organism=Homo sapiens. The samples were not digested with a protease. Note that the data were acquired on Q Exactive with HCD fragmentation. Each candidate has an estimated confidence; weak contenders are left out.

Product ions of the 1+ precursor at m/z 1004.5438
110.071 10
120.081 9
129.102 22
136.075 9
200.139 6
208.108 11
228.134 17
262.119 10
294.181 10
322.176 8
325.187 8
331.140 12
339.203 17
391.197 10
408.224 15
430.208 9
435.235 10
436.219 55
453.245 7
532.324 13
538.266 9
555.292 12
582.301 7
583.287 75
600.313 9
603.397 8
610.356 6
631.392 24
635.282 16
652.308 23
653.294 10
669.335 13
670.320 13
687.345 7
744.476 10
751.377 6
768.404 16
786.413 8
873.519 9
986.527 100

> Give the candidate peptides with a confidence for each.
QPINFSVSL
Estimated confidence: 0.99
Next best: none

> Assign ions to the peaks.
b3 at 339.203 | b4 at 453.245 | b5 at 600.313 | b6 at 687.345 | b7 at 786.413 | b4-H2O at 435.235 | b4-NH3 at 436.219 | b5-H2O at 582.301 | b5-NH3 at 583.287 | b6-H2O at 669.335 | b6-NH3 at 670.320 | b7-H2O at 768.404 | precursor-H2O at 986.527 | IN-CO internal at 200.139 | IN internal at 228.134 | NF internal at 262.119 | PIN internal at 325.187 | Imm-F at 120.081

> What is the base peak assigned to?
Peak at m/z 986.527, assigned precursor-H2O: the whole peptide after loss of water.

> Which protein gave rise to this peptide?
Protein transport protein Sec16A (SEC16A, O15027), residues 841 to 849.

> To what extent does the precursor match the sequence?
Error in ppm: +2.7 (calculated m/z 1004.5411).

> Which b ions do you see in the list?
b3, b4, b5, b6 and b7.